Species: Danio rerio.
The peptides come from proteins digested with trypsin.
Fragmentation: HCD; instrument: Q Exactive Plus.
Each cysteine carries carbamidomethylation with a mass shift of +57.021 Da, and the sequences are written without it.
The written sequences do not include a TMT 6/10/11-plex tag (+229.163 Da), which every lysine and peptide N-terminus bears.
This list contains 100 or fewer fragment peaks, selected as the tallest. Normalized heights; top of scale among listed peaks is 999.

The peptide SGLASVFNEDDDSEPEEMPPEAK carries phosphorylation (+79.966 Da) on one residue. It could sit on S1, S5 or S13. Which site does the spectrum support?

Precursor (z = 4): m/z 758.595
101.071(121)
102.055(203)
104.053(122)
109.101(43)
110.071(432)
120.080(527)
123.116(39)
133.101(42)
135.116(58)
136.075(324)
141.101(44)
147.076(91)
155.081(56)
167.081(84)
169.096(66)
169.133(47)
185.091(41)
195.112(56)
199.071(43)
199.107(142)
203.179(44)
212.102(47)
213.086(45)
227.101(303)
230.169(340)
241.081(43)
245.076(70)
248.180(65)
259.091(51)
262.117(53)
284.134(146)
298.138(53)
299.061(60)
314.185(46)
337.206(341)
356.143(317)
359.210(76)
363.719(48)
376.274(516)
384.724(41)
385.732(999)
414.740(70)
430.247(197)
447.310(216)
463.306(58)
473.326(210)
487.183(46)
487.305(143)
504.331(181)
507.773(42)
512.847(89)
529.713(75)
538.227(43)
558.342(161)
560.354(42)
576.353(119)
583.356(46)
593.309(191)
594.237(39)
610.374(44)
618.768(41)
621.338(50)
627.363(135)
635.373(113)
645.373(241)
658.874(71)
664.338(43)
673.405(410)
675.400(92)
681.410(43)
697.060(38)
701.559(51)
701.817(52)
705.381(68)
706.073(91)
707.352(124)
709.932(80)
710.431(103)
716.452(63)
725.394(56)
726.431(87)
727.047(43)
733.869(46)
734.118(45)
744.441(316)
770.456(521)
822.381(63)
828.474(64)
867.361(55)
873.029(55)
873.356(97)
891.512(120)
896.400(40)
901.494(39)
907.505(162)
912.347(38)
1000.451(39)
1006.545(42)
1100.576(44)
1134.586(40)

The modification lies on S13, hence SGLASVFNEDDDS(ph)EPEEMPPEAK. b5 at 645.373, b6 at 744.441 and b7 at 891.512: consistent with S13, not with S5. Evidence: b3 at 487.305, b5 at 645.373 and b6 at 744.441. Fits S13. Does not fit S1.

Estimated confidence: 99%
Fragment ions:
y1 +K 376.274
y2 +A 447.310
y3 +E 576.353
y4 +P 673.405
y4^2 337.206
y5 +P 770.456
y5^2 385.732
y6 +M 901.494
b3 +SGL 487.305
b4 +A 558.342
b5 +S 645.373
b6 +V 744.441
b7 +F 891.512
b9 +NE 1134.586
b5-H2O 627.363
b6-H2O 726.431
int PP 195.112
int EP-CO 199.107
int EP 227.101
int EE-H2O 241.081
int ED 245.076
int EE 259.091
int FN 262.117
int PEA 298.138
int EPE 356.143
int PEEM 487.183
imm. E 102.055
imm. M 104.053
imm. F 120.080
tag ion 230.169